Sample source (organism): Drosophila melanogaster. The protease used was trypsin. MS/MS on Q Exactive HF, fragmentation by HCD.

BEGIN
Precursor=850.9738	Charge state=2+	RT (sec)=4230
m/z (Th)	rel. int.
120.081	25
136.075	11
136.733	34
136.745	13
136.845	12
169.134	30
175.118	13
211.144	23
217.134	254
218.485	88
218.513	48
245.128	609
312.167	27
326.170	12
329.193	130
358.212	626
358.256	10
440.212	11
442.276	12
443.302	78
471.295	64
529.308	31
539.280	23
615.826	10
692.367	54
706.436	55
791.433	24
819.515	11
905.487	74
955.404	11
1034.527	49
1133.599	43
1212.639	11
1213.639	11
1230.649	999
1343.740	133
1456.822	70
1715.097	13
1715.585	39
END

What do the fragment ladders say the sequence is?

The precursor ion (m/z 850.9738, charge 2+) has a neutral mass of 1699.933 Da.

y series read C-terminus first; origin at water plus a proton (19.018):
y1 175.118: +156.100 = R
y3 329.193: +154.075 = possibly G + P
y4 442.276: +113.083 = L/I
y5 529.308: +87.032 = S
y6 692.367: +163.059 = Y
y7 791.433: +99.066 = V
y8 905.487: +114.054 = N
y9 1034.527: +129.040 = E
y10 1133.599: +99.072 = V
y11 1230.649: +97.050 = P
y12 1343.740: +113.091 = L/I
y13 1456.822: +113.082 = L/I
MH+ - last y ion: 244.12 = possibly F + P, or L/I + M

In the b series, reading runs from the N-terminus and begins at a proton (1.007):
b2 245.128: +244.121 = possibly F + P, or L/I + M
b3 358.212: +113.084 = L/I
b4 471.295: +113.083 = L/I

Combined: {244.121}LLPVENVYSL{154.075}R. These steps give only the mass of each gap. L stands for leucine or isoleucine, which have the same mass.

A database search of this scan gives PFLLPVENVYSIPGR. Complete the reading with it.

Gap 244.121 -> PF (244.121)
Gap 154.075 -> PG (154.074)
Total: 1699.930 Da calculated, 1699.933 Da from the precursor.

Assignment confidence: firm, 99%
Identified fragments:
- y11, 1230.649
- b3, 358.212
- b2, 245.128
- a2, 217.134
- y12, 1343.740
- y3, 329.193
- a4, 443.302
- y8, 905.487
- y13, 1456.822
- b4, 471.295
- y6, 692.367
- y9, 1034.527
- y10, 1133.599
- y5, 529.308
- y3-NH3, 312.167
- imm. F, 120.081
- y7, 791.433
- int LP, 211.144
- int PVENV, 539.280
- y1, 175.118
- y4, 442.276
- int PVE, 326.170
- int PVEN, 440.212
- y11-H2O 13C, 1213.639
- imm. Y, 136.075
- y11-H2O, 1212.639
- y11++, 615.826